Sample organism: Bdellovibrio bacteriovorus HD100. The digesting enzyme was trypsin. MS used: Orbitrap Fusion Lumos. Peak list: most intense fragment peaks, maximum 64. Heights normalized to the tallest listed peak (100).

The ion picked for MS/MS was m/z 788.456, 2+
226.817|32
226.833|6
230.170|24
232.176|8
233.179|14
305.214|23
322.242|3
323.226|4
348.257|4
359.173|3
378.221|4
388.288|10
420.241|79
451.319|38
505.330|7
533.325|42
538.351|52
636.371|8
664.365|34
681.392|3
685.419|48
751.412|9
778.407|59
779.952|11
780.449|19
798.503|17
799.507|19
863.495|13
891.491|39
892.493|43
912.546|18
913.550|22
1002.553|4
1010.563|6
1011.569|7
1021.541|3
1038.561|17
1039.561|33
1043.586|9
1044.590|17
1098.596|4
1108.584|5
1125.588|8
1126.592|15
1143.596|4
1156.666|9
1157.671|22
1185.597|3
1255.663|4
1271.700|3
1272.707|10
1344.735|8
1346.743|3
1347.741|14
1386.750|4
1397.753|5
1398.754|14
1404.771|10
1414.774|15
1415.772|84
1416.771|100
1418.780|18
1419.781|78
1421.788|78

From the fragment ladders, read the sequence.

Precursor neutral mass is 1574.897 Da (m/z 788.456, charge state 2+).

y ladder from the C-terminus, baseline water + proton = 19.018:
y1 451.319: +432.301 = K(+304.21)
y2 538.351: +87.032 = S
y3 685.419: +147.068 = F
y4 798.503: +113.084 = L/I
y5 912.546: +114.043 = N
y6 1043.586: +131.040 = M
y7 1156.666: +113.080 = L/I
How far from the last y ion to MH+? 419.24 = D with the terminal +304.21

With a proton (1.007) as the starting point, the b ladder from the N-terminus reads:
b1 420.241: +419.234 = D with the terminal +304.21
b2 533.325: +113.084 = L/I
b3 664.365: +131.040 = M
b4 778.407: +114.042 = N
b5 891.491: +113.084 = L/I
b6 1038.561: +147.070 = F
b7 1125.588: +87.027 = S
Subtract the last b ion from the whole peptide (MH+, less water): 432.31 = K(+304.21)

The matching peptide is (+304.21)-DLMNLFSK(+304.21); 1574.899 Da is its calculated mass. Note that the steps do not separate L from I.

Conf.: firm, 99%
Interpreted peaks: intact tag 305.214, LMN internal 359.173, b1 420.241, y1 451.319, a2 505.330, b2 533.325, y2 538.351, a3 636.371, b3 664.365, y3 685.419, b4 778.407, y4 798.503, a5 863.495, b5 891.491, b5 M+1 892.493, y5 912.546, a6 1010.563, a6 M+1 1011.569, b6-NH3 1021.541, b6 1038.561, y6 1043.586, b7 1125.588, y7 1156.666